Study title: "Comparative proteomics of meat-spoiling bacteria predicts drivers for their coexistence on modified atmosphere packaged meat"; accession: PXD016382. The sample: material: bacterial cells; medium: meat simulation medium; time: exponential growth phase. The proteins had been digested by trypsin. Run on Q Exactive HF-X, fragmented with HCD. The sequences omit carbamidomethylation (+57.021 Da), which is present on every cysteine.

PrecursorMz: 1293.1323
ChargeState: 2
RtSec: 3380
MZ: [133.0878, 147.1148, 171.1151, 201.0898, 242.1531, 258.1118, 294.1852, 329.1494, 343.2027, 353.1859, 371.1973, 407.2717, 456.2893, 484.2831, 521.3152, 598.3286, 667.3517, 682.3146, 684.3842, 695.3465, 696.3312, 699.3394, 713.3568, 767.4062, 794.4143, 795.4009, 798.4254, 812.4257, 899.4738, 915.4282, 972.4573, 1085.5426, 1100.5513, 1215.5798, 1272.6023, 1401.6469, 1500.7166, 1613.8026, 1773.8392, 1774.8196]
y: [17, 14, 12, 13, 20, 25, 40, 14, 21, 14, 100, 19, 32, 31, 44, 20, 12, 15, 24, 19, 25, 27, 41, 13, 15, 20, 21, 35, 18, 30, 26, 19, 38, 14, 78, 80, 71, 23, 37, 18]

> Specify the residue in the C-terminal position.
Lysine, written K.

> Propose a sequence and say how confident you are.
LGAEINDVCIVEGDSNTNYNLFK
Estimated probability: 0.99
Also possible: none in contention

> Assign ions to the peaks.
147.1148: y1+; 171.1151: b2+; 201.0898: AE internal; 242.1531: b3+; 258.1118: GAE internal; 294.1852: y2+; 329.1494: NDV internal; 343.2027: a4+; 353.1859: b4-H2O+; 371.1973: b4+; 407.2717: y3+; 456.2893: a5+; 484.2831: b5+; 521.3152: y4+; 598.3286: b6+; 667.3517: y5-NH3+; 684.3842: y5+; 695.3465: b7-H2O+; 696.3312: b7-NH3+; 713.3568: b7+; 794.4143: b8-H2O+; 795.4009: b8-NH3+; 798.4254: y6+; 812.4257: b8+; 899.4738: y7+; 972.4573: b9+; 1085.5426: b10+; 1100.5513: y9+; 1215.5798: y10+; 1272.6023: y11+; 1401.6469: y12+; 1500.7166: y13+; 1613.8026: y14+; 1773.8392: y15+

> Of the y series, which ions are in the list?
y1, y2, y3, y4, y5, y6, y7, y9, y10, y11, y12, y13, y14 and y15.

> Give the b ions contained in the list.
b2, b3, b4, b5, b6, b7, b8, b9 and b10.

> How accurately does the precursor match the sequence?
The error is +14.9 ppm, given a calculated m/z of 1293.1130.